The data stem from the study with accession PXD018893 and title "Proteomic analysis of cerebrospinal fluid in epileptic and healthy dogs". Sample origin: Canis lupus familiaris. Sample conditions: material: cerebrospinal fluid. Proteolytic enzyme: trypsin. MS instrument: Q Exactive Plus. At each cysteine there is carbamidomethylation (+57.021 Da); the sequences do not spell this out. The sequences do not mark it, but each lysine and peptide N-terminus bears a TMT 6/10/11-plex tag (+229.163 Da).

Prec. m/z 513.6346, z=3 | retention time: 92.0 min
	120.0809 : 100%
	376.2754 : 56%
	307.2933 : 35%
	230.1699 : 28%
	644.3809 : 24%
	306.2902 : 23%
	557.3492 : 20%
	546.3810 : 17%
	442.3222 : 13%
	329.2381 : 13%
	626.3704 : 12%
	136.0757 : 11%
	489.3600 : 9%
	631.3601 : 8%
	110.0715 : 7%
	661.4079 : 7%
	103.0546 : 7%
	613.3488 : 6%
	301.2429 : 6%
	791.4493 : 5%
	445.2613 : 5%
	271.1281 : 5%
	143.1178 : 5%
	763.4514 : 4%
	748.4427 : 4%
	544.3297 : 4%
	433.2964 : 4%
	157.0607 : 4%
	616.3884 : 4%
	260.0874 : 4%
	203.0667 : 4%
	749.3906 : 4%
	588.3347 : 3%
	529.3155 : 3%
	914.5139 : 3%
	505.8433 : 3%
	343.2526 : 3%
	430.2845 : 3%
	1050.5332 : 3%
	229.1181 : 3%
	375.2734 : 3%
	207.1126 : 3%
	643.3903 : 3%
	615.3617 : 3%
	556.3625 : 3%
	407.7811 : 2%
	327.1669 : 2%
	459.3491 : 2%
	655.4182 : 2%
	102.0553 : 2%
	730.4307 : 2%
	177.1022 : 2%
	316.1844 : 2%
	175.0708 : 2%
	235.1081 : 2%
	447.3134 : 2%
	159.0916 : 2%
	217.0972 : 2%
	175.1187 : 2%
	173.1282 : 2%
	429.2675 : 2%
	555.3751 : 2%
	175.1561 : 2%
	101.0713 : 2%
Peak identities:
120.08,Imm-F
376.28,y1
230.17,tag ion
644.38,y4-NH3
546.38,y3
442.32,b2
329.24,b1
626.37,b4-NH3
489.36,y2
661.41,y4
301.24,a1
748.44,y5
260.09,int(SDG)
203.07,int(SD)
207.11,int(SF-CO)
556.36,b3
730.43,y5-H2O
175.07,int(SD-CO)
235.11,int(SF)
217.10,int(SF-H2O)
Possible identities:
1. VLNSFSDGLK with an M+1 precursor (confidence 90%)
Modifications: only the fixed ones; Molecular formula: C64[13C]8H118N14[15N]2O20; Calculated monoisotopic mass: 1536.8917 Da